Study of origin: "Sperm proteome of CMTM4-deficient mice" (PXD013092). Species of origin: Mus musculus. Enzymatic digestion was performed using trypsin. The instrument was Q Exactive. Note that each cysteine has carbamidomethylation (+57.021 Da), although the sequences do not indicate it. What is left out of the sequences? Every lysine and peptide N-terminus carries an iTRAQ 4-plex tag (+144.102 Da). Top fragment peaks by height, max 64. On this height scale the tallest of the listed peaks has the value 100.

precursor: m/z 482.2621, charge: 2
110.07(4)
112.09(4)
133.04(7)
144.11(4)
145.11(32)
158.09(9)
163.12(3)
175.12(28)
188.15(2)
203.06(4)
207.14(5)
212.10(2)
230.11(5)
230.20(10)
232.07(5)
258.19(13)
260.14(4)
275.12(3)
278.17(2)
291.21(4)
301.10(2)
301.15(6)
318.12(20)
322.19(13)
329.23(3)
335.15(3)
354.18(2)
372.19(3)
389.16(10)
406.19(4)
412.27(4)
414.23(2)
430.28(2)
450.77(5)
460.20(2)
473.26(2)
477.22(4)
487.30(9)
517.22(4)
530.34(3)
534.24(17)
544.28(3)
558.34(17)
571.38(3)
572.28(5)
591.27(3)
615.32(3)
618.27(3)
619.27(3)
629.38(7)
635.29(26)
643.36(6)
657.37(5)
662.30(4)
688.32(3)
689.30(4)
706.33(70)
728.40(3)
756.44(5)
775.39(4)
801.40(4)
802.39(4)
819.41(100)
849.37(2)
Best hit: LATGAACR
Probability: 99%
PTMs: only the fixed ones; Calculated mass: 962.5089 Da; Precursor mass error: +0.7 ppm; Bond coverage: 7 of 7; Protein: Protein deacetylase HDAC6 (Hdac6, Q9Z2V5); Residues: 580-587; Observed mass: 962.510 Da; Residues whose order the peaks leave open: none
Fragment ions: y1 175.12 | y2 335.15 | y3 406.19 | y4 477.22 | y5 534.24 | y6 635.29 | y7 706.33 | b1 258.19 | b2 329.23 | b3 430.28 | b4 487.30 | b5 558.34 | b6 629.38 | y1-17 158.09 | y2-17 318.12 | y3-17 389.16 | y4-17 460.20 | y5-17 517.22 | y6-17 618.27 | y7-18 688.32 | y7-17 689.30 | b3-18 412.27 | a1 230.20 | a5 530.34 | p-18^2+ 473.26 | ATG-18 internal 212.10 | ATG internal 230.11 | AC internal 232.07 | ATGA internal 301.15 | immonium R-17 112.09 | immonium C(cam) 133.04 | whole tag 145.11